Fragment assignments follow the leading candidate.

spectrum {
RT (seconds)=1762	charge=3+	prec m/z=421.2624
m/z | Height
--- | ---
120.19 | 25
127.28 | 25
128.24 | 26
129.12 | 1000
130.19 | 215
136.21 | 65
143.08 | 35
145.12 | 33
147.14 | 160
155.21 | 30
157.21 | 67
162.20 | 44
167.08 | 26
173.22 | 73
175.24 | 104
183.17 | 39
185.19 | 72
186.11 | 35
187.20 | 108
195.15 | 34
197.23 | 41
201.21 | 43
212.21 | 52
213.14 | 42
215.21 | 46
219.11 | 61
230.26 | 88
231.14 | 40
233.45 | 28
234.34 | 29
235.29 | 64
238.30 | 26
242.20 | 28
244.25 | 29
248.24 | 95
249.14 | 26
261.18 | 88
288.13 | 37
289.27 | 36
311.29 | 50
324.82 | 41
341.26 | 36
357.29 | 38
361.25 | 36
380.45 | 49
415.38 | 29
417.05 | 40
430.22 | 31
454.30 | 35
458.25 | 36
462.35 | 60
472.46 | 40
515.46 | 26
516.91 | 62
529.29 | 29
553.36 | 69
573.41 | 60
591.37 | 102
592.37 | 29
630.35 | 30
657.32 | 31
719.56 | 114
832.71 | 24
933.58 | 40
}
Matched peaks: 147.14 [y1 +K]; 248.24 [y2 +T]; 361.25 [y3 +L]; 462.35 [y4 +T]; 591.37 [y5 +E]; 719.56 [y6 +K]; 832.71 [y7 +I]; 933.58 [y8 +T]; 516.91 [y9++ +V]; 230.26 [b2 +TK]; 129.12 [y1-H2O]; 212.21 [b2-H2O]; 311.29 [b3-H2O]; 592.37 [y5 M+1]
First choice: TKVTIKETLTK, 99%
Modified residues: none | Calculated mass: 1260.7653 Da | Precursor mass error: +0.1 ppm | Share of listed intensity explained: 45% | Bond coverage: 9 of 10

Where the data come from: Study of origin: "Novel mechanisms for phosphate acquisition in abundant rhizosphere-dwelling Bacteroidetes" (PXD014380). Organism: Flavobacterium sp. 316. The sample: strain: DSM2064 (UW101); treatment: phosphate replete; dose: 1.4 mM KH2PO4; medium: Minimal A medium with glucose. Peptides were generated by digestion with trypsin. Source instrument: Orbitrap Fusion ETD. Low-resolution MS/MS; allow 0.5 m/z on fragment masses.